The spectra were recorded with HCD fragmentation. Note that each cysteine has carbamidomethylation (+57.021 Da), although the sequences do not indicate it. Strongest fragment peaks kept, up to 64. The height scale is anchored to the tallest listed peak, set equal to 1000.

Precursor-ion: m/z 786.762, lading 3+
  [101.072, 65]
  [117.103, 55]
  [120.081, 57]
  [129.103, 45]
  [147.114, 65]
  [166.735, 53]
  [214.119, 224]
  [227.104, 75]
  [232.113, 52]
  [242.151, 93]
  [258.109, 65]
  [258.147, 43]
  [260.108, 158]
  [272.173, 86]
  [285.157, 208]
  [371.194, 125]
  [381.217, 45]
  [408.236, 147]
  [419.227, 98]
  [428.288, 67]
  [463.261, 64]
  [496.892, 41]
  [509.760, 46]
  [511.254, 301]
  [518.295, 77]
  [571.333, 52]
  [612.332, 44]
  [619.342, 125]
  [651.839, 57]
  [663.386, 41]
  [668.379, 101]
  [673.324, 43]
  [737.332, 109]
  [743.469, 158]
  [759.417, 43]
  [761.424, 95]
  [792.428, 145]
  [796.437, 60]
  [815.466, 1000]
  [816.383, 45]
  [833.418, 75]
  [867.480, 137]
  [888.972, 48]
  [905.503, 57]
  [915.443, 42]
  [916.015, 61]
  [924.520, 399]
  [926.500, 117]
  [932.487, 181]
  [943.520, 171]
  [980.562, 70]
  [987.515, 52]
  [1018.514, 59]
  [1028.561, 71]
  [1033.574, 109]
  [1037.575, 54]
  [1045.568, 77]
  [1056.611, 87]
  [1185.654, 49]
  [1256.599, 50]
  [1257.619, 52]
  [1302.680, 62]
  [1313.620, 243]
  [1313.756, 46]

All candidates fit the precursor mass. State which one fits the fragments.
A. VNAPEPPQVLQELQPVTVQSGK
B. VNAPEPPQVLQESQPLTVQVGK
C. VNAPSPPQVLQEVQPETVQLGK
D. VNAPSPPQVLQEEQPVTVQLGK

A

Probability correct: 99%
What each peak is:
- 101.072: imm(Q)
- 129.103: y(1)-H2O
- 147.114: y(1)
- 214.119: b(2)
- 227.104: internal PE
- 242.151: internal LQ
- 258.109: internal QE
- 285.157: b(3)
- 371.194: internal LQE
- 408.236: y(8)²⁺
- 419.227: y(4)
- 463.261: y(9)-H2O²⁺
- 511.254: b(5)
- 518.295: y(5)
- 619.342: y(6)
- 663.386: internal PPQVLQ
- 815.466: y(8)
- 833.418: b(8)
- 867.480: y(16)-NH3²⁺
- 924.520: y(17)²⁺
- 926.500: y(9)-NH3
- 932.487: b(9)
- 943.520: y(9)
- 1037.575: y(19)²⁺
- 1045.568: b(10)
- 1056.611: y(10)
- 1185.654: y(11)
- 1302.680: b(12)